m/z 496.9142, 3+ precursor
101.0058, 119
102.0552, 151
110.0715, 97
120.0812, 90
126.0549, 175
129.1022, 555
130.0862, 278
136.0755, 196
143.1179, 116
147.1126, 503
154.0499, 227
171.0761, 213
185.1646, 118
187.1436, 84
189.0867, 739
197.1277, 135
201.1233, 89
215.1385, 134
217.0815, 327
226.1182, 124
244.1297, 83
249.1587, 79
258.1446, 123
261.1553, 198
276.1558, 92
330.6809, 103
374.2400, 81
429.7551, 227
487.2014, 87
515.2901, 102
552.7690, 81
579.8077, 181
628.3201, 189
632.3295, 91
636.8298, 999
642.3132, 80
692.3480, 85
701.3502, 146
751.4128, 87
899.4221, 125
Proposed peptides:
  SENERLQEELNK	almost certain
PTMs: none
Molecular formula: C60H101N19O25
Explained intensity: 61%
Cleavages seen: 8 of 11
Protein's organism: Homo sapiens
Precursor neutral mass: 1487.721 Da
Order not fixed by the main ion series: R5-Q7
Peak identities:
- 102.0552: E immonium
- 129.1022: y1-H2O
- 130.0862: y1-NH3
- 147.1126: y1
- 189.0867: a2
- 217.0815: b2
- 244.1297: y2-NH3
- 261.1553: y2
- 374.2400: y3
- 515.2901: y8²⁺
- 579.8077: y9²⁺
- 628.3201: y10-NH3²⁺
- 632.3295: y5
- 636.8298: y10²⁺
- 692.3480: y11-H2O²⁺
- 701.3502: y11²⁺

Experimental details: Sample species: Homo sapiens. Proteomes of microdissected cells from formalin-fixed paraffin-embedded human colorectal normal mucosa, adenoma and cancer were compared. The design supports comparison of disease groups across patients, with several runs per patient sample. Experimental condition: material: colorectal tissue, microdissected cells (FFPE); clinical group: adenoma. The proteins had been digested by trypsin. Precursors were fragmented using HCD.